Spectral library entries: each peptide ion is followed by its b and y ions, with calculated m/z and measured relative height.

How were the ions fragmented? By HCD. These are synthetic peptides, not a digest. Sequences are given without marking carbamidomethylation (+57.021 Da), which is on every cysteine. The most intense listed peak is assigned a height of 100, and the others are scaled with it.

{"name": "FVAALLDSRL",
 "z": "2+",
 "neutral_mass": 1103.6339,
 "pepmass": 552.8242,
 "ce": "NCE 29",
 "productMz": [132.102, 247.144, 288.203, 318.181, 358.719, 375.235, 389.218, 490.262, 502.302, 603.346, 716.430, 787.467, 858.504, 957.573],
 "intensity": [2, 56, 2, 30, 3, 33, 13, 23, 4, 38, 30, 28, 100, 4],
 "annotation": ["y1", "b2", "y2", "b3", "y6++", "y3", "b4", "y4", "b5", "y5", "y6", "y7", "y8", "y9"]}

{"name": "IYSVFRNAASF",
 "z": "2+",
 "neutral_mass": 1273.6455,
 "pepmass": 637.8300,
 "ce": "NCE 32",
 "productMz": [166.086, 253.118, 277.155, 364.187, 476.256, 665.337, 766.425, 812.405, 880.468, 911.473, 951.505, 998.505, 1022.542, 1109.574, 1161.569],
 "intensity": [27, 30, 22, 8, 1, 8, 3, 26, 3, 15, 8, 100, 19, 6, 20],
 "annotation": ["y1", "y2", "b2", "b3", "b8++", "y6", "b6", "y7", "b7", "y8", "b8", "y9", "b9", "b10", "y10"]}

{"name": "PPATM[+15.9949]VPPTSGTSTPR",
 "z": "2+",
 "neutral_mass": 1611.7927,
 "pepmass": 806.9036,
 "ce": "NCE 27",
 "productMz": [613.301, 758.377, 807.407, 1000.506, 1099.574],
 "intensity": [4, 2, 100, 9, 1],
 "annotation": ["b6", "y15++", "b8", "y10", "y11"]}

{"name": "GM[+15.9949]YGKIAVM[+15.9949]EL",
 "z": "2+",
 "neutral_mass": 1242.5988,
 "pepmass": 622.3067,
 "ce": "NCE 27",
 "productMz": [132.102, 205.064, 261.145, 368.127, 369.186, 408.180, 418.720, 425.149, 492.238, 507.248, 553.244, 556.759, 578.285, 666.328, 691.370, 737.365, 819.464, 836.433, 876.486, 983.469, 1039.549, 1112.511],
 "intensity": [14, 87, 23, 21, 4, 72, 9, 7, 42, 20, 9, 38, 9, 23, 5, 38, 7, 100, 43, 69, 98, 26],
 "annotation": ["y1", "b2", "y2", "b3", "b7++", "y3", "b8++", "b4", "b9++", "y4", "b5", "b10++", "y5", "b6", "y6", "b7", "y7", "b8", "y8", "b9", "y9", "b10"]}

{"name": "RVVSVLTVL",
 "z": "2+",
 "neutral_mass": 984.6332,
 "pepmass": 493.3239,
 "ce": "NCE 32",
 "productMz": [132.102, 231.170, 327.719, 355.245, 378.242, 442.277, 541.346, 654.430, 755.477, 854.546],
 "intensity": [19, 24, 3, 11, 15, 11, 78, 59, 100, 22],
 "annotation": ["y1", "y2", "b6++", "b3", "b7++", "b4", "b5", "b6", "b7", "b8"]}

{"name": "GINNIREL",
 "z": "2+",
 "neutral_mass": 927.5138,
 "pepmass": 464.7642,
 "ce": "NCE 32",
 "productMz": [132.102, 171.113, 285.156, 417.246, 530.330, 644.373, 668.384, 758.416, 797.426],
 "intensity": [5, 13, 3, 24, 18, 26, 2, 100, 2],
 "annotation": ["y1", "b2", "b3", "y3", "y4", "y5", "b6", "y6", "b7"]}

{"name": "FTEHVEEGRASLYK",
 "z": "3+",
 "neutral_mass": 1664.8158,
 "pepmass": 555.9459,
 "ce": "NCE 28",
 "productMz": [147.113, 249.123, 310.176, 397.730, 462.251, 515.225, 526.772, 576.306, 614.293, 622.289, 644.836, 678.831, 709.357, 759.881, 760.362, 872.378],
 "intensity": [50, 22, 9, 60, 7, 16, 21, 45, 9, 23, 79, 45, 100, 48, 80, 16],
 "annotation": ["y1", "b2", "y2", "y7++", "y8++", "b4", "y9++", "y10++", "b5", "b11++", "y11++", "b12++", "y12++", "y13++", "b13++", "b7"]}

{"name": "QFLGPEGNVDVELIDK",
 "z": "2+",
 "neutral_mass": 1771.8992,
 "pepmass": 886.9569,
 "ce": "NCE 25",
 "productMz": [147.113, 262.140, 276.134, 375.224, 389.218, 446.240, 488.308, 617.350, 664.341, 672.335, 692.851, 716.419, 749.393, 822.928, 831.446, 843.400, 930.514, 942.468, 1044.557, 1101.579, 1156.563, 1230.621, 1285.606, 1327.674, 1384.695, 1398.690, 1497.780, 1511.774, 1626.801],
 "intensity": [15, 52, 77, 27, 71, 25, 23, 25, 75, 8, 75, 17, 73, 8, 29, 4, 23, 2, 15, 54, 4, 10, 6, 65, 100, 4, 37, 4, 2],
 "annotation": ["y1", "y2", "b2", "y3", "b3", "b4", "y4", "y5", "y12++", "b6", "y13++", "y6", "y14++", "y15++", "y7", "b8", "y8", "b9", "y9", "y10", "b11", "y11", "b12", "y12", "y13", "b13", "y14", "b14", "b15"]}

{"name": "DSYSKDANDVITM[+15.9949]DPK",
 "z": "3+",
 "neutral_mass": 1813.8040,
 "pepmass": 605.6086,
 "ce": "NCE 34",
 "productMz": [147.113, 203.066, 244.166, 359.193, 366.130, 453.162, 498.699, 506.228, 581.257, 607.276, 696.284, 720.360, 767.321, 819.428, 850.396, 881.364, 934.455, 996.391, 1095.459],
 "intensity": [29, 13, 100, 8, 4, 4, 3, 9, 2, 60, 8, 64, 8, 7, 5, 6, 5, 44, 4],
 "annotation": ["y1", "b2", "y2", "y3", "b3", "b4", "b9++", "y4", "b5", "y5", "b6", "y6", "b7", "y7", "y15++", "b8", "y8", "b9", "b10"]}